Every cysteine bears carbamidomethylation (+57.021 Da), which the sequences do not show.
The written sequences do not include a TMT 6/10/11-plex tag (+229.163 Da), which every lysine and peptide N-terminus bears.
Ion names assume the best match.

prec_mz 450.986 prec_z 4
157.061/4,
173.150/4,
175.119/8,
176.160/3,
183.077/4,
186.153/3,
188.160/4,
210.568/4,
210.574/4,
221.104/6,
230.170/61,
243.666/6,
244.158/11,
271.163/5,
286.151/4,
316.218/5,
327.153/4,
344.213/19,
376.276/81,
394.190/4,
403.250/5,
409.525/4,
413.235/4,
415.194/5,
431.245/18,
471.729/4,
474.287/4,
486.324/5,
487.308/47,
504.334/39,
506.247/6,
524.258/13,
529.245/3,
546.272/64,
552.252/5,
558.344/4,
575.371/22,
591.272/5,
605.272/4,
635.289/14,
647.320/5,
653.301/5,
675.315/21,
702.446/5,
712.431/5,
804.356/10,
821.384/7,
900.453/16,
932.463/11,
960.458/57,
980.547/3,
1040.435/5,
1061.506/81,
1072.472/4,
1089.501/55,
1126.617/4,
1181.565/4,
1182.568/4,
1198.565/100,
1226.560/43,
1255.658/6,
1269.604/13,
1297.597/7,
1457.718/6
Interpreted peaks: 230.170 is whole tag; 244.158 is y2-NH3^2; 286.151 is internal-ER; 316.218 is a1; 344.213 is b1; 376.276 is y1; 403.250 is a2; 409.525 is b8^3; 413.235 is b2-H2O; 415.194 is internal-EER; 431.245 is b2; 471.729 is b6-H2O^2; 486.324 is y2-H2O; 487.308 is y2-NH3; 504.334 is y2; 529.245 is b3-NH3; 546.272 is b3; 552.252 is internal-EREH; 558.344 is y3-NH3; 575.371 is y3; 605.272 is b8-NH3^2; 647.320 is a4; 675.315 is b4; 712.431 is y4; 804.356 is b5; 932.463 is a6; 960.458 is b6; 980.547 is y6-NH3; 1061.506 is a7; 1072.472 is b7-NH3; 1089.501 is b7; 1126.617 is y7; 1198.565 is a8; 1226.560 is b8; 1255.658 is y8; 1269.604 is a9; 1297.597 is b9; 1457.718 is y10
Assignment: NSDEEREHAQK
Probability correct: 99%
Other contenders: none found
Chemical formula: C68[13C]8H123N21[15N]2O27
Bonds covered: 10 of 10
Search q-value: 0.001
Measured neutral mass: 1799.915 Da
Order not shown by the fragments: none

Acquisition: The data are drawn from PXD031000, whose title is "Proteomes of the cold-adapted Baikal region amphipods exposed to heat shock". Experimental condition: organism: Eulimnogammarus cyaneus; material: whole body; mixed conditions: heat shock (24.6 °C, 24 h), control 6 °C before and after exposition, pooled reference. Digested with trypsin. The instrument in this experiment was Q Exactive. Charge deconvolution was applied to those fragments whose charge was readable.